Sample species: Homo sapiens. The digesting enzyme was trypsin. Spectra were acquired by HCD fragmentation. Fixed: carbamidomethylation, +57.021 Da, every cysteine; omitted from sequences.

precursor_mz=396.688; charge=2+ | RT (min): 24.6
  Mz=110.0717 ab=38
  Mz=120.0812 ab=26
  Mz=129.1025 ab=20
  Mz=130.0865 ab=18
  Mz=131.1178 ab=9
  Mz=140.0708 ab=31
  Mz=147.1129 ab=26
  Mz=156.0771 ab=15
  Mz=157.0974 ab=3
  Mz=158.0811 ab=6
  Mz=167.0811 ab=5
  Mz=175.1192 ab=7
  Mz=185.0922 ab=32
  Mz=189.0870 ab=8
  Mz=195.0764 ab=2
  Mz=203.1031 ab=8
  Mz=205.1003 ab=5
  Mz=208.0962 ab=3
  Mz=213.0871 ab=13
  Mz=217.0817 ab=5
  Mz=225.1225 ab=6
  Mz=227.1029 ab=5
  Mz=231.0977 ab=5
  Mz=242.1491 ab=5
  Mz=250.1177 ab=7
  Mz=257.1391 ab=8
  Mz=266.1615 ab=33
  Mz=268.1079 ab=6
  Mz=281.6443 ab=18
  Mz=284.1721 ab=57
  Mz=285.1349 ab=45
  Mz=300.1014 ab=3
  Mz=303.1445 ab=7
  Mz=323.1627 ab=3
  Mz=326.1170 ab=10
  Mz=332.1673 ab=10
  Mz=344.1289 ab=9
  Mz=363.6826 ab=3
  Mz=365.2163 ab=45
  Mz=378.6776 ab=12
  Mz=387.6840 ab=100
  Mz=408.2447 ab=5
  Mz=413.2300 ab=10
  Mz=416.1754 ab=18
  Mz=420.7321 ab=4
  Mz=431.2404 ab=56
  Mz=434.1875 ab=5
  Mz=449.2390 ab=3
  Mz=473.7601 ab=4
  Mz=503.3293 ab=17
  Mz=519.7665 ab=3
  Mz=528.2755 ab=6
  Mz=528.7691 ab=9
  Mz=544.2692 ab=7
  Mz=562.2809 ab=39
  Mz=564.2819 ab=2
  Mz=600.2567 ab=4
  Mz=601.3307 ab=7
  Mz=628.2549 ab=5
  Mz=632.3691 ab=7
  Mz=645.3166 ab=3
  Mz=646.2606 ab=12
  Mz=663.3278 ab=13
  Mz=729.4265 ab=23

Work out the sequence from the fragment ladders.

Precursor record: m/z 396.688 | charge 2+ | neutral mass 791.361 Da.

Starting from water plus a proton (19.018), the y series reads from the C-terminus:
y1 147.1129: +128.0951 = K
y2 284.1721: +137.0592 = H
y3 431.2404: +147.0683 = F
y4 562.2809: +131.0405 = M
y5 663.3278: +101.0469 = T
Difference between MH+ and the last y ion: 129.04 = E

b-ion ladder, read starting at the N-terminus, from a single proton (1.007):
b2 231.0977: +230.0904 = a gap that fits E + T, or M + V (order open)
b? 646.2606: +415.1629 = unidentified residues
Difference between MH+ less water and the last b ion: 128.10 = K

Record: peptide ETMFHK, matched; mass 791.364 Da, calculated.

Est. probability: 0.99
Assignments: y1 at 147.11; y2 at 284.17; y3 at 431.24; y4 at 562.28; y4++ at 281.64; y5 at 663.33; y5++ at 332.17; b2 at 231.10; b5 at 646.26; y1-H2O at 129.10; y1-NH3 at 130.09; y2-H2O at 266.16; y3-H2O at 413.23; y4-H2O at 544.27; y5-H2O at 645.32; y5-H2O++ at 323.16; b2-H2O at 213.09; b3-H2O at 344.13; b5-H2O at 628.25; a2 at 203.10; precursor-H2O++ at 387.68; int FH-CO at 257.14; int FH at 285.13; int MFH at 416.18; imm H at 110.07; imm F at 120.08